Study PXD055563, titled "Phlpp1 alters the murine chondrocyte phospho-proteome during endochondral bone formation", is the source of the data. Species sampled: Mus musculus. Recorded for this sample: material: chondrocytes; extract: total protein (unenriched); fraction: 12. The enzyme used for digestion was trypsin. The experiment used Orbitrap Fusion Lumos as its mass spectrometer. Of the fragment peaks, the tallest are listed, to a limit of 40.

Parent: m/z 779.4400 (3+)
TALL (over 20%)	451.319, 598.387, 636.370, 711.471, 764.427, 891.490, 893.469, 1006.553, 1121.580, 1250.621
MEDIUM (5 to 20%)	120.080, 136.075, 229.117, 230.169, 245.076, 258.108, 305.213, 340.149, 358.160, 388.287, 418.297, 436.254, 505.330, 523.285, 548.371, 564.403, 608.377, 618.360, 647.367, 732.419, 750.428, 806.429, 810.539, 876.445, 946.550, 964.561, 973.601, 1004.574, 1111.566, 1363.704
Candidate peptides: {"[+304.2071]-MSLQELDELYVIFK[+304.2071]": "very strong, 99%"}
Modifications: a TMTpro tag on the N-terminus and a TMTpro tag on K14
Explained intensity: 80%
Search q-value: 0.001
Protein match: TBC1 domain family member 8B (Tbc1d8b, A3KGB4)
Taxon: Mus musculus
Neutral mass: 2335.298 Da
Ions assigned:
m/z 893.469: b5+
m/z 451.319: y1+
m/z 764.427: b4+
m/z 598.387: y2+
m/z 636.370: b3+
m/z 711.471: y3+
m/z 1250.621: b8+
m/z 1006.553: b6+
m/z 1121.580: b7+
m/z 136.075: immonium Y
m/z 523.285: b2+
m/z 358.160: int ELD
m/z 245.076: int DE
m/z 810.539: y4+
m/z 120.080: immonium F
m/z 436.254: b1+
m/z 618.360: b3-H2O+
m/z 305.213: cleaved tag
m/z 1363.704: b9+
m/z 340.149: int ELD-H2O
m/z 876.445: b5-NH3+
m/z 973.601: y5+
m/z 258.108: int QE
m/z 229.117: int LD
Probable co-eluting peptide: [+304.2071]-LSASSLTMESFAFLWAGGR (3+), giving b2+ 505.330, b5+ 750.428, y7+ 806.429, b7+ 964.561, y10+ 1111.566